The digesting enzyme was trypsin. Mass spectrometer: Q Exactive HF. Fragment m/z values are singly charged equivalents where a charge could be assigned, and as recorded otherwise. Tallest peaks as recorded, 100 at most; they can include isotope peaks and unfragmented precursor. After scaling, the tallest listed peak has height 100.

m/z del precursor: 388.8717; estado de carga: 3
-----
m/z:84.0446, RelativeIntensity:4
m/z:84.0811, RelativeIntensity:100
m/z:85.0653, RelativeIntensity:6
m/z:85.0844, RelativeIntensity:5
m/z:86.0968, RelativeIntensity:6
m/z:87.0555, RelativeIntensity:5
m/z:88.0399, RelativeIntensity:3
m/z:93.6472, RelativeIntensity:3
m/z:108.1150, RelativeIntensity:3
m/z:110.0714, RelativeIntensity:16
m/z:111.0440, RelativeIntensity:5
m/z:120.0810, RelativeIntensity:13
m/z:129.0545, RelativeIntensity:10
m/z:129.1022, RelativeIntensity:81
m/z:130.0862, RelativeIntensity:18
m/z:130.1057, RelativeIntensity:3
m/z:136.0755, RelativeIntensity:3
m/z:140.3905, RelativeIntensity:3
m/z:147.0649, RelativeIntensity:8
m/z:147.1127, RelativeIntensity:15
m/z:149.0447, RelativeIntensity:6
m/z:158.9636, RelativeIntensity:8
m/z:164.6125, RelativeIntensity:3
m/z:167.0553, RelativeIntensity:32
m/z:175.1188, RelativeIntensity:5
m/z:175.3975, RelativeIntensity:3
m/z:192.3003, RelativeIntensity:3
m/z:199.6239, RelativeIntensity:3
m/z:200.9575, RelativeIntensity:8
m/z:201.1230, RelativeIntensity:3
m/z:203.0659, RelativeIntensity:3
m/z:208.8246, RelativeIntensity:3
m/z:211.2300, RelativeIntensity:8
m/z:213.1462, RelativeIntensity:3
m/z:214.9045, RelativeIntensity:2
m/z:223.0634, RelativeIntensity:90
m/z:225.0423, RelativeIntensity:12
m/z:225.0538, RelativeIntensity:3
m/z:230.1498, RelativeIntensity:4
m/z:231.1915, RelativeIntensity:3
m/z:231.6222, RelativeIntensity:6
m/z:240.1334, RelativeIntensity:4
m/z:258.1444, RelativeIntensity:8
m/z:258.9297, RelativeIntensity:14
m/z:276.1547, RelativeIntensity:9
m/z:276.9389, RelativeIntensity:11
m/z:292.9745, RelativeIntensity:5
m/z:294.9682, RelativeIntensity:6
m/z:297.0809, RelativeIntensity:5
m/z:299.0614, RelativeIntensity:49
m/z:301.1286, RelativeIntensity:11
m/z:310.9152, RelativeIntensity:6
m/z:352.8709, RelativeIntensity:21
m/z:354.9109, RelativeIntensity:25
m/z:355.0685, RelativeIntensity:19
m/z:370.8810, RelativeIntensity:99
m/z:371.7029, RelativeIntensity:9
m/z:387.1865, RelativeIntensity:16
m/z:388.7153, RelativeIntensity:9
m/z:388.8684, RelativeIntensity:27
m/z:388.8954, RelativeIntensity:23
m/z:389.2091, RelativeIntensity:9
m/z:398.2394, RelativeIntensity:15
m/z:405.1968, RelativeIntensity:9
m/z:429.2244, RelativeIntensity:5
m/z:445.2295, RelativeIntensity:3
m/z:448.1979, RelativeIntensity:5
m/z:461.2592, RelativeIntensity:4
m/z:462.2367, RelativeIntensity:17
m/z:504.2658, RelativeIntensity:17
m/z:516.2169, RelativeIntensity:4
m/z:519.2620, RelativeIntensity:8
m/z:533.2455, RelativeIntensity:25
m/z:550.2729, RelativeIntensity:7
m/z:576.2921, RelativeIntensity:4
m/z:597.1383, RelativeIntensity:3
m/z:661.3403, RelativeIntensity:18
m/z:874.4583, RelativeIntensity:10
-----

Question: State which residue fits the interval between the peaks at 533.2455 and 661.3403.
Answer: Peak-to-peak difference 128.0948; matches lysine (K), residue mass 128.0950.

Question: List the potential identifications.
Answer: NRFDKVEEK
Estimated confidence: 0.99

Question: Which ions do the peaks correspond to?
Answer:
147.11 → y(1)
276.15 → y(2)
405.20 → y(3)
504.27 → y(4)
533.25 → b(4)
661.34 → b(5)
445.23 → b(7)^2
129.10 → y(1)-H2O
130.09 → y(1)-NH3
258.14 → y(2)-H2O
387.19 → y(3)-H2O
516.22 → b(4)-NH3
371.70 → b(6)-H2O^2
87.06 → a(1)
388.87 → parent^3
84.04 → immonium E-H2O
84.08 → immonium K-NH3
88.04 → immonium D
120.08 → immonium F
85.08 → immonium K-NH3 13C
130.11 → y(1)-H2O 13C